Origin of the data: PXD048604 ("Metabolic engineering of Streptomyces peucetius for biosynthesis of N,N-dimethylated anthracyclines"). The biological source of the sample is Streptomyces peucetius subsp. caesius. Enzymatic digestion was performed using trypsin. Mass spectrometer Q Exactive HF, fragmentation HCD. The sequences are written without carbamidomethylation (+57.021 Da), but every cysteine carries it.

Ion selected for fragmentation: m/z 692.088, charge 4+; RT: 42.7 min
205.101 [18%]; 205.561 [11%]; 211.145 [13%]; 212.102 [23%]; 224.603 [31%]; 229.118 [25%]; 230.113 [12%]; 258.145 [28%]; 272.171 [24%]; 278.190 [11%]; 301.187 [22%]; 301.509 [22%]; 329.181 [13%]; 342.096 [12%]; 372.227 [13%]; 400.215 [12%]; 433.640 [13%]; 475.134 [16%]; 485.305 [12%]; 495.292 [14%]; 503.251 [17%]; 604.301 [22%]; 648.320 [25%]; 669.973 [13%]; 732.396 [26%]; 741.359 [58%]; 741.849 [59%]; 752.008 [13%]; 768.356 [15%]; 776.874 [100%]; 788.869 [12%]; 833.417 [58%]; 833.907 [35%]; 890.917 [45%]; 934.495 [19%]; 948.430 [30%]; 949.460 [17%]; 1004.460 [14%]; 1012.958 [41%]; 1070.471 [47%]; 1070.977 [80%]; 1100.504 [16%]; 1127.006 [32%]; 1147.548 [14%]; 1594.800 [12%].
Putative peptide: LAATGVLDEDDIAGEYERDKTAAGER [highly likely, 90%]
Mods: none
Theoretical neutral mass: 2764.3151 Da
Backbone bonds with an ion: 12 of 25
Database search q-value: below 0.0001
Neutral mass: 2764.323 Da
What each peak is:
mz,ion
212.10,internal-ATG-H2O
229.12,internal-LD
230.11,internal-ATG
258.15,internal-TGV
301.19,internal-KTA
329.18,internal-ATGV
495.29,b6-H2O
503.25,y5
604.30,y6
648.32,y11^2
732.40,y7
741.36,y13^2
768.36,y14-NH3^2
776.87,y14^2
833.42,y15^2
890.92,y16^2
948.43,y17^2
1004.46,y18-NH3^2
1012.96,y18^2
1070.47,y19^2
1070.98,y19^2 13C
1100.50,b11
1127.01,y20^2